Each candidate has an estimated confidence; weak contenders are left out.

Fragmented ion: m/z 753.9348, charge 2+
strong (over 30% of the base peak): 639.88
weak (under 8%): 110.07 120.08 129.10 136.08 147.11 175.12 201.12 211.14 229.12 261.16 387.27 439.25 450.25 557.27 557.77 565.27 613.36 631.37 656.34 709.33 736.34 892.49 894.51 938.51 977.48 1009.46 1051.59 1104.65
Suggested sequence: IDPLIGREPEVLR, 0.90
Precursor error: -1.0 ppm
Bonds covered: 5 of 12
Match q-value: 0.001
What each peak is: [(175.12, "y1"), (201.12, "a2"), (211.14, "int(PL)"), (229.12, "b2"), (387.27, "y3"), (439.25, "b4"), (613.36, "y5"), (631.37, "y11-NH3(2+)"), (639.88, "y11(2+)"), (894.51, "b8"), (938.51, "y8-NH3"), (1051.59, "y9-NH3")]

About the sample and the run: This sample is of Methylocystis hydrogenophila origin. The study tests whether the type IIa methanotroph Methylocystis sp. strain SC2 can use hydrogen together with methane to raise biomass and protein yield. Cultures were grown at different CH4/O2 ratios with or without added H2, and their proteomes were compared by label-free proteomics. Sample details: strain: SC2; material: cells. Digestion of the proteins employed trypsin. Spectrometer: Q Exactive.